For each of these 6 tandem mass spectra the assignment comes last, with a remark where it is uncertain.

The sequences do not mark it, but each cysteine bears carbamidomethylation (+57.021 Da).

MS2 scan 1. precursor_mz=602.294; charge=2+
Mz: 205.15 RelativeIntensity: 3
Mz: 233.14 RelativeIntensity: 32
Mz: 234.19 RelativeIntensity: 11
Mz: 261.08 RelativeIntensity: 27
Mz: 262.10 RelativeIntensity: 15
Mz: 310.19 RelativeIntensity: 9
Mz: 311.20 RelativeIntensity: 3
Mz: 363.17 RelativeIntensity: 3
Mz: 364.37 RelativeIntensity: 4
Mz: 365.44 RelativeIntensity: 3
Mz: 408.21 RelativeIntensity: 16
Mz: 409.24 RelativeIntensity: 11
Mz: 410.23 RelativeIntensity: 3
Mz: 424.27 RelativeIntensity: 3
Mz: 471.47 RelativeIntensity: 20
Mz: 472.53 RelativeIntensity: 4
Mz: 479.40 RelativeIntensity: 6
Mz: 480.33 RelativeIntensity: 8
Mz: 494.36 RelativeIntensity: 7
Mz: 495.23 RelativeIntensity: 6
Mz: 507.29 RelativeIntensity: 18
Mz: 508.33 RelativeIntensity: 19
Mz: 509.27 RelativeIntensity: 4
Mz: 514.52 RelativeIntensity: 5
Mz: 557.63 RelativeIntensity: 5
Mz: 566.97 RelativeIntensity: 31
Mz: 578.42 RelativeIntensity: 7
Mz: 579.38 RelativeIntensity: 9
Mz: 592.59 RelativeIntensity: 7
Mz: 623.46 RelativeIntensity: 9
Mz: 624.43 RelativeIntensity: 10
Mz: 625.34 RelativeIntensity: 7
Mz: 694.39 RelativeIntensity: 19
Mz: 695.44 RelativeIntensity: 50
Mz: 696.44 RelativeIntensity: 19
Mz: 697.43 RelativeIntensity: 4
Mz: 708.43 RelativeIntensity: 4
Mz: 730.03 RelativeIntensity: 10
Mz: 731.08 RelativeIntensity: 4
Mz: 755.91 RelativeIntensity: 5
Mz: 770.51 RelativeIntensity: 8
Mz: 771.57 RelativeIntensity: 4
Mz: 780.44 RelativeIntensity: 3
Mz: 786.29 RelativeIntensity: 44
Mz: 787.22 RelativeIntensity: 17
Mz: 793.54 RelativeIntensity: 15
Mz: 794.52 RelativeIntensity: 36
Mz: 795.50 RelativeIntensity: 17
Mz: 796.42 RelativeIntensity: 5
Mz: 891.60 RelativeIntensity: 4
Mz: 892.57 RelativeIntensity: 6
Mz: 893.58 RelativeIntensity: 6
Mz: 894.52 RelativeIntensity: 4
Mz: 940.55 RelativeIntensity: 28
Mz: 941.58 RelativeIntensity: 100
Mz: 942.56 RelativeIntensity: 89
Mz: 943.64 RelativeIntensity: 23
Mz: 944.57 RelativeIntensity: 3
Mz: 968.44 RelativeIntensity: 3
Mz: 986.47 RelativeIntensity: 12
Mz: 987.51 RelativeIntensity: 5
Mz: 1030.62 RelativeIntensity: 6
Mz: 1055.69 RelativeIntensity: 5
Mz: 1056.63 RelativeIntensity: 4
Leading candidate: M(ox)DYAKGLFSR, probability 0.30; or anything else, probability 0.70
Neutral mass: 1202.573 Da
Ions assigned: {"579.38": "y5", "941.58": "y8 +YAK", "471.47": "y8++", "408.21": "b3-H2O", "479.40": "b4-H2O"}

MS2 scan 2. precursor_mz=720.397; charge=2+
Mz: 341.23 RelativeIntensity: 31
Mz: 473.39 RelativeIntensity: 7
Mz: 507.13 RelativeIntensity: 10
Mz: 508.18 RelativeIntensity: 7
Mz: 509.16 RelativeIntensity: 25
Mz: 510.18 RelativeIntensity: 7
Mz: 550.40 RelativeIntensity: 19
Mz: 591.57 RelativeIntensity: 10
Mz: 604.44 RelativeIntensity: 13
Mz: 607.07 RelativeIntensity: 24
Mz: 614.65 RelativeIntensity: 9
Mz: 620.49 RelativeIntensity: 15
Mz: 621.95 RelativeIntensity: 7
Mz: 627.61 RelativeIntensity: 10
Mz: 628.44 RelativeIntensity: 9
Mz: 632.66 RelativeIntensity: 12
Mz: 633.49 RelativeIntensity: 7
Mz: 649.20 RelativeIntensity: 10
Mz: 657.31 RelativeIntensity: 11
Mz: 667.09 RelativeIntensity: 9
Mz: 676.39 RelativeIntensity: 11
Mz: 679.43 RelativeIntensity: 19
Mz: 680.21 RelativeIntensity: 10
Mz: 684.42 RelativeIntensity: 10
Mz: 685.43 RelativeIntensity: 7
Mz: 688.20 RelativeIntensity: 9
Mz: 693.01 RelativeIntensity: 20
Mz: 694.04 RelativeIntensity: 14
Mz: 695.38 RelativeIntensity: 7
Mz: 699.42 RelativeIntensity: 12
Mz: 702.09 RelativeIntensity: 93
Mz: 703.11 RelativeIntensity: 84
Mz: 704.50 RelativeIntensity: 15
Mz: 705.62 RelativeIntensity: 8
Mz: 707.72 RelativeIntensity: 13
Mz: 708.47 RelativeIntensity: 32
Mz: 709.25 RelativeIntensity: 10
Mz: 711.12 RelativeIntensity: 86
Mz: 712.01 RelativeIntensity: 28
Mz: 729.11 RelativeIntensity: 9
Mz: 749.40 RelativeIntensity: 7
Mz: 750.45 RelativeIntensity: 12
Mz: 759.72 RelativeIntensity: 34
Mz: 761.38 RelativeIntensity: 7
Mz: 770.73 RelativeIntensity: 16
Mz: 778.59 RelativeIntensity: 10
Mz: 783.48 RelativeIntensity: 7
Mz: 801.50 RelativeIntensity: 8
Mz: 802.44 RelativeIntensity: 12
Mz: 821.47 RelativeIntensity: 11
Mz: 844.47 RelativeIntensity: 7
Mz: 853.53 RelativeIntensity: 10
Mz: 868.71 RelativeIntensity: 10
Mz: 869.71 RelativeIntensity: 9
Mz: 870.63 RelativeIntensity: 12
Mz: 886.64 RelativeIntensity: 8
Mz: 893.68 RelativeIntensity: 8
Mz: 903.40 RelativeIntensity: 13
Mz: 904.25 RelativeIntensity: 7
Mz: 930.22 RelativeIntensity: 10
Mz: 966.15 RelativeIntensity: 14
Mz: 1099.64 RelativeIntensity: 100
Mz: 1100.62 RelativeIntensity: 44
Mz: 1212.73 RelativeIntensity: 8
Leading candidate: NLLPVNAVEVDTR, probability 0.35; or anything else, probability 0.65
Neutral mass: 1438.779 Da
Ions assigned: {"903.40": "y8", "1099.64": "y10 +PV", "550.40": "y10++", "1212.73": "y11 +L", "607.07": "y11++", "341.23": "b3 +NLL", "821.47": "b8", "473.39": "y4-NH3", "704.50": "b7-H2O", "711.12": "precursor-H2O++", "705.62": "b7-H2O iso1", "904.25": "y8 iso1", "1100.62": "y10 iso1"}

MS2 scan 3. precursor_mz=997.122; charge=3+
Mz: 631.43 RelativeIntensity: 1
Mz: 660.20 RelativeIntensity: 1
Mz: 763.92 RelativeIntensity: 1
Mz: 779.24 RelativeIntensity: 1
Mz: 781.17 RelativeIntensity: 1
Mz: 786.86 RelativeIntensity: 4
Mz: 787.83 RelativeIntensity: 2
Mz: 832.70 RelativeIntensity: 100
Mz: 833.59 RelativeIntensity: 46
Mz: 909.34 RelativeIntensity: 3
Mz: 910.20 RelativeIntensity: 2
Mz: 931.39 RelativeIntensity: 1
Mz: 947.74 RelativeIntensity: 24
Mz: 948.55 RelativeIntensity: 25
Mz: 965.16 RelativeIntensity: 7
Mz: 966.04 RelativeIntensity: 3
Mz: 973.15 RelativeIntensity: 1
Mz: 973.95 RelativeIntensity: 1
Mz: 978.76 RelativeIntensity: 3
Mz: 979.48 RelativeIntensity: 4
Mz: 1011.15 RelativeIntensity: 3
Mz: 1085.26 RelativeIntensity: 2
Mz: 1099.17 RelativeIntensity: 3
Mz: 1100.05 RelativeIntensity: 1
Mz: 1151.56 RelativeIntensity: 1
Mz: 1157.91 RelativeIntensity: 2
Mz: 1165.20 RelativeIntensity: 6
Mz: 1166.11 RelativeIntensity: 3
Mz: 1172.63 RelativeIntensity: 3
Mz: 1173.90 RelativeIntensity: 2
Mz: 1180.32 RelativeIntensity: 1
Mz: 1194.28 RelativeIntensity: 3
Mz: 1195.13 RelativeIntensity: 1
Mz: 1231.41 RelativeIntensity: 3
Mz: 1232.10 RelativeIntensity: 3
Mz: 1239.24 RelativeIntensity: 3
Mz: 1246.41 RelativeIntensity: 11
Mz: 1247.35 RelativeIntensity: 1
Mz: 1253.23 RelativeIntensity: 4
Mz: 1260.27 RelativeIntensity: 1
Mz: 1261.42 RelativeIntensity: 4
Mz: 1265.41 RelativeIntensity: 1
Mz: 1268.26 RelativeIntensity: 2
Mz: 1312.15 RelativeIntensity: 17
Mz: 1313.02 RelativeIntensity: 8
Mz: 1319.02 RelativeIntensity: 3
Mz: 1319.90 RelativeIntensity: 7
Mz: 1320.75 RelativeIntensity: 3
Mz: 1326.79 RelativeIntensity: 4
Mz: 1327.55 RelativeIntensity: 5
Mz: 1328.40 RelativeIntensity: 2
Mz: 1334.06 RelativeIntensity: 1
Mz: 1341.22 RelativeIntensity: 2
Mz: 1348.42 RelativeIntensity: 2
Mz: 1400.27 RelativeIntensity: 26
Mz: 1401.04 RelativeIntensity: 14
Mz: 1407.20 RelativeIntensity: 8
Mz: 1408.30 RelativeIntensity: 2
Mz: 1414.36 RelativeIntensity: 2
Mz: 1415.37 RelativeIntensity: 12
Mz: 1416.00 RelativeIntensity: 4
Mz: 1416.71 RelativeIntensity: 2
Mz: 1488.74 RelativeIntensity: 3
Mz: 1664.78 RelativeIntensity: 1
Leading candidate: not identified
Neutral mass: 2988.344 Da

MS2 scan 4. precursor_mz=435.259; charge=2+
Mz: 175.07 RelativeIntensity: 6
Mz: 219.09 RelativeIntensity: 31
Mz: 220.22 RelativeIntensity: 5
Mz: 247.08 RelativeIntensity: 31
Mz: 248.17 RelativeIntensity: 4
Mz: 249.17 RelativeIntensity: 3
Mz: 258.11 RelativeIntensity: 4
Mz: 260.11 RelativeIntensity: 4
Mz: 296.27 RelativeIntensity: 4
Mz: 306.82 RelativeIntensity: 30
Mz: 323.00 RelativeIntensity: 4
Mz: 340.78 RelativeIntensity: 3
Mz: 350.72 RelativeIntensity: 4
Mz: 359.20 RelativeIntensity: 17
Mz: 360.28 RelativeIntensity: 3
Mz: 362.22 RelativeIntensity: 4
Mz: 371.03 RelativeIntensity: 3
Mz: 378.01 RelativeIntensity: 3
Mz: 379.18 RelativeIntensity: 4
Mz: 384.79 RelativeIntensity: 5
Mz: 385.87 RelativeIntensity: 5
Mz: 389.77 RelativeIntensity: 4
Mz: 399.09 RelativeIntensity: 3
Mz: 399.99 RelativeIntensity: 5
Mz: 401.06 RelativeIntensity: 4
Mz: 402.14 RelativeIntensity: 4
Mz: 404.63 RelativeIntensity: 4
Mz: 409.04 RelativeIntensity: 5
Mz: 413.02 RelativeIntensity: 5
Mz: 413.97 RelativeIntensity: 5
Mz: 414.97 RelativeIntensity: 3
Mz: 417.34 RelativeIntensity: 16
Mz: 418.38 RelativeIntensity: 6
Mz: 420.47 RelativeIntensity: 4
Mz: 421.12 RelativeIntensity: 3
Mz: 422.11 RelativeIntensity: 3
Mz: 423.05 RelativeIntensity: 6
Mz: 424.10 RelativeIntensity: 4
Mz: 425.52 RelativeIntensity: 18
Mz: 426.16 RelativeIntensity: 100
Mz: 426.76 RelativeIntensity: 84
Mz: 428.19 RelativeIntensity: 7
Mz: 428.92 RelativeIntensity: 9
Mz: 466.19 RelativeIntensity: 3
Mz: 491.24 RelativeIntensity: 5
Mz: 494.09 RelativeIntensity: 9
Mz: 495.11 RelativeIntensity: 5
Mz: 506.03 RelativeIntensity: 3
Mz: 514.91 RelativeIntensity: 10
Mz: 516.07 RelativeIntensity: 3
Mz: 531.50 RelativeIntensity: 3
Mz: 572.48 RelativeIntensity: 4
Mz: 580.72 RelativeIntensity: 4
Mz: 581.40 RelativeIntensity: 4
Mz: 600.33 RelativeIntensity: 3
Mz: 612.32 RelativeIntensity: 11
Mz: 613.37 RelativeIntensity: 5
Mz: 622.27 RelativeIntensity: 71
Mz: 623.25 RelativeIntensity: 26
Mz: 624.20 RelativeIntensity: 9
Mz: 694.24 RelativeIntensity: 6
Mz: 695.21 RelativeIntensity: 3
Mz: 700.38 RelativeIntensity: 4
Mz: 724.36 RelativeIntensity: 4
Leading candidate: QEPGVVIK, probability 0.35; or anything else, probability 0.65
Neutral mass: 868.503 Da
Ions assigned: {"260.11": "y2 +IK", "359.20": "y3 +V", "612.32": "y6 +PGV", "306.82": "y6++", "724.36": "y7-NH3", "494.09": "b5-NH3", "426.16": "precursor-H2O++", "360.28": "y3 iso1", "613.37": "y6 iso1"}

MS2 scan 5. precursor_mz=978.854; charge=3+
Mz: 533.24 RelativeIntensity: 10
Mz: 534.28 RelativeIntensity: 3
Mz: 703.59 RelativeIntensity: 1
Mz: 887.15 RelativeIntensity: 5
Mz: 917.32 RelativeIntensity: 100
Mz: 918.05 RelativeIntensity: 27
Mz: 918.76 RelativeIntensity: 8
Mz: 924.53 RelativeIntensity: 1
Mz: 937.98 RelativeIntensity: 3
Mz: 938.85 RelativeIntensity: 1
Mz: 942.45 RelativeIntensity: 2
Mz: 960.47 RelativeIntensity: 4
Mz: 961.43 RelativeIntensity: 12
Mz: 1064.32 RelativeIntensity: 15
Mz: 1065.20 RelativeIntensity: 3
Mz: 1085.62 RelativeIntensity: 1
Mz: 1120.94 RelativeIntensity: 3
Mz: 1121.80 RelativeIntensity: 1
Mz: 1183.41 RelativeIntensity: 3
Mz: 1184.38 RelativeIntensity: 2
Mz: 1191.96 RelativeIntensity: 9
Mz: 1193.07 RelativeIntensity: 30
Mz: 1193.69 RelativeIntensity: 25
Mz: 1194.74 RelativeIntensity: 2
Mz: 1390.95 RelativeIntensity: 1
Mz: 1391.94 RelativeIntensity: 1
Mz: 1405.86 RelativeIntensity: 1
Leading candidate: none found
Neutral mass: 2933.540 Da

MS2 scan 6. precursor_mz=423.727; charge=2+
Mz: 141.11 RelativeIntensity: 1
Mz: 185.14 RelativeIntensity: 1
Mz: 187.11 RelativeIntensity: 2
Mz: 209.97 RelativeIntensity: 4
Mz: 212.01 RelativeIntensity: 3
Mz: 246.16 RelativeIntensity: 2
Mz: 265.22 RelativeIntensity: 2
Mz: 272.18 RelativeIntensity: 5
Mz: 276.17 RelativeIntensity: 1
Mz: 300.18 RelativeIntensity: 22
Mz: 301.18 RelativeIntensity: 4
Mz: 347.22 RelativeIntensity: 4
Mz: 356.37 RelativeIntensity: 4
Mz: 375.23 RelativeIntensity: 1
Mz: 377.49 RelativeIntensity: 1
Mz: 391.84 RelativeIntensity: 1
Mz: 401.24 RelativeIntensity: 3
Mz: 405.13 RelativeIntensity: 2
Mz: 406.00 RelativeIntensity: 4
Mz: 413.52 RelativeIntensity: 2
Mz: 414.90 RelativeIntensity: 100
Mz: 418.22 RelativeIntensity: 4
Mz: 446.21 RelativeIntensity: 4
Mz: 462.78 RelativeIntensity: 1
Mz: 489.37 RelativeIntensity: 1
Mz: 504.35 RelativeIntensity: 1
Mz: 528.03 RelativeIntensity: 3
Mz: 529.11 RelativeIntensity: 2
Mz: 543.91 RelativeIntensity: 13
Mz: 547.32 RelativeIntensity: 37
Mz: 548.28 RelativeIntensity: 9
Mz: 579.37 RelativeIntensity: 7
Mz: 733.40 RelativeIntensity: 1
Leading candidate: LWTAEAR, probability 0.90
Calculated monoisotopic mass: 845.4396 Da
Matched intensity: 73%
Source protein: pyruvate decarboxylase (CHLRE_03g165700v5, A0A2K3DWR0)
Neutral mass: 845.439 Da
Ions assigned: {"246.16": "y2 +AR", "375.23": "y3 +E", "446.21": "y4 +A", "547.32": "y5 +T", "300.18": "b2 +LW", "401.24": "b3 +T", "272.18": "a2", "414.90": "precursor-H2O++", "548.28": "y5 iso1"}

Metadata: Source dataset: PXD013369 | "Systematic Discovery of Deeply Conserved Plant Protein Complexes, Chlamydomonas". Taxonomy: Chlamydomonas reinhardtii. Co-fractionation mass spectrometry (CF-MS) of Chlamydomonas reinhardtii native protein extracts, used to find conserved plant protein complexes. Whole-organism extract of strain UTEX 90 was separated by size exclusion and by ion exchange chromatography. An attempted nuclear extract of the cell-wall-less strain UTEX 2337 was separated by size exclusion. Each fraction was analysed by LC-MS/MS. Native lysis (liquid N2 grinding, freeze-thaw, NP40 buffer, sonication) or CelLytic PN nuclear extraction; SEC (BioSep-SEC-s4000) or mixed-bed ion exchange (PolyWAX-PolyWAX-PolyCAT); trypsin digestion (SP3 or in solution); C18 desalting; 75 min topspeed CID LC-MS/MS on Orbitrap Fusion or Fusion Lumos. The proteins were cleaved with trypsin. Fragment tolerance: 0.5 m/z.